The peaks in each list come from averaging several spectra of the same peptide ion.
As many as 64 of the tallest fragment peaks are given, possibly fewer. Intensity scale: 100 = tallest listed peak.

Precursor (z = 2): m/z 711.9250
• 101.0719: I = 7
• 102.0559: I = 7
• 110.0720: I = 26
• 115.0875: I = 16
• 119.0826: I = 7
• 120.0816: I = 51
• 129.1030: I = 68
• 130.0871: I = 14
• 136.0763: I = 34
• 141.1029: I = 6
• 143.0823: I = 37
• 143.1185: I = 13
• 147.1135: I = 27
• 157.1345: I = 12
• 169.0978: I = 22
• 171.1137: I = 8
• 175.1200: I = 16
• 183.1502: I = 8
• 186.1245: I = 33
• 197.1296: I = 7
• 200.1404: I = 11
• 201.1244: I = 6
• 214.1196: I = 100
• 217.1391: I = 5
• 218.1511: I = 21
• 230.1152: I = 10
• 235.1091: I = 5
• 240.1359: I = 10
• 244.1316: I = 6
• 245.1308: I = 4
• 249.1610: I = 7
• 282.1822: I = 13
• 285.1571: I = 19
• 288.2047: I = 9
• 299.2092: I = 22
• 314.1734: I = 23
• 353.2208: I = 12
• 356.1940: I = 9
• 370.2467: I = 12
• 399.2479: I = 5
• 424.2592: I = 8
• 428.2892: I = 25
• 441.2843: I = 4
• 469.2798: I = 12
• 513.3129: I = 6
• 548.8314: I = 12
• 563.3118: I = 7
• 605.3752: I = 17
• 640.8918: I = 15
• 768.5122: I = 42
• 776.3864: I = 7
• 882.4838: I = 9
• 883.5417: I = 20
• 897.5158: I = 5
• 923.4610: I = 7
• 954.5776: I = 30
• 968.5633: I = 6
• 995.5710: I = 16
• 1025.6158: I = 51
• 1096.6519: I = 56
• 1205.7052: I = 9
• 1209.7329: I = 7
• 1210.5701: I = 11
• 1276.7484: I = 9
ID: AAALAAADARIPLAK [very strong]
PTMs: none
Elemental formula: C63H111N19O18
Share of listed intensity explained: 61%
Cleavages seen: 11 of 14
From protein: Bifunctional aldehyde-alcohol dehydrogenase AdhE (adhE, P0A9Q7)
Position in protein: 37-51
Taxon: Escherichia coli
Peak annotations:
a2 115.0875
y1-H2O 129.1030
y1-NH3 130.0871
b2 143.0823
y1 147.1135
a3 186.1245
y2-H2O 200.1404
y2-NH3 201.1244
b3 214.1196
y2 218.1511
int. PLA 282.1822
y4 428.2892
a6 441.2843
b6 469.2798
y10++ 513.3129
y11++ 548.8314
y12++ 605.3752
y13++ 640.8918
y7 768.5122
b10 882.4838
y8 883.5417
y9 954.5776
b11 995.5710
y10 1025.6158
y11 1096.6519
b13 1205.7052
y12 1209.7329
b14 1276.7484

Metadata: This sample is of Escherichia coli origin. Precursors were fragmented using HCD.